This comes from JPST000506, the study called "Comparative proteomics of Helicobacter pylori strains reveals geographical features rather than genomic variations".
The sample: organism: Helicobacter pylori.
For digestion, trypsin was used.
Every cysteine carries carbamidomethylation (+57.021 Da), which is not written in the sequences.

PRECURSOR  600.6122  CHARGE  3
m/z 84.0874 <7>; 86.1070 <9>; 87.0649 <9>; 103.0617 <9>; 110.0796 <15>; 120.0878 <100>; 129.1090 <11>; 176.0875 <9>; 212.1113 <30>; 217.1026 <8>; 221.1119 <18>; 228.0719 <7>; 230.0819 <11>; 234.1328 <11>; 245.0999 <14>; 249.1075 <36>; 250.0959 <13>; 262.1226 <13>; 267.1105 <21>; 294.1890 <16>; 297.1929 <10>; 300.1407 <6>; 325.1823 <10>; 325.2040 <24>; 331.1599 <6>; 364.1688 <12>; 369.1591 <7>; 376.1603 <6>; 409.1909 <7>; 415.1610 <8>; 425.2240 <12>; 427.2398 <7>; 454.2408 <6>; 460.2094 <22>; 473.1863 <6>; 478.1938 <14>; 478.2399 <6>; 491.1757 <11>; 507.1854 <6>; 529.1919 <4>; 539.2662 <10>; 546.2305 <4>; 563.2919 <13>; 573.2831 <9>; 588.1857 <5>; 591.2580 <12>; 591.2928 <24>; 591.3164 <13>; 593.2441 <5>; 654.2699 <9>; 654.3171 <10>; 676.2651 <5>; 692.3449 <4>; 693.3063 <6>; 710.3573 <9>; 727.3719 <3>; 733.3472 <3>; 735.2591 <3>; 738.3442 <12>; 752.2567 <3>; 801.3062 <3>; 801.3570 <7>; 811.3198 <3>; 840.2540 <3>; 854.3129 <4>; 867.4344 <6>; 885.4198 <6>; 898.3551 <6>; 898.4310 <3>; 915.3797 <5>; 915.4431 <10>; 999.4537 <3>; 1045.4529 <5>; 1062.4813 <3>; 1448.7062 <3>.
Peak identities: [(294.1890, "y2+ +FK"), (425.2240, "y3+ +M"), (539.2662, "y4+ +N"), (654.2699, "y5+ +D"), (801.3570, "y6+ +F"), (915.3797, "y7+ +N"), (1062.4813, "y8+ +F"), (267.1105, "b2+ +EH"), (364.1688, "b3+ +P"), (478.1938, "b4+ +N"), (591.2928, "b5+ +L"), (738.3442, "b6+ +F"), (885.4198, "b7+ +F"), (999.4537, "b8+ +N"), (898.3551, "y7-NH3+"), (1045.4529, "y8-NH3+"), (249.1075, "b2-H2O+"), (460.2094, "b4-H2O+"), (573.2831, "b5-H2O+"), (867.4344, "b7-H2O+"), (563.2919, "a5+"), (710.3573, "a6+"), (325.1823, "int PNL"), (409.1909, "int FFN")]
Proposed sequence: EHPNLFFNFDNMFK
Estimated confidence: 99%
Not ruled out: nothing close
Modified residues: none | Formula: C85H114N20O22S | Precursor mass error: +0.6 ppm | Matched intensity: 35% | Bond coverage: 11 of 13 | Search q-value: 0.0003 | Protein match: UPF0763 protein HP_0664 (HP_0664, P64663) | Protein positions: 138-151 | Residues whose order the peaks leave open: E1-H2, F13-K14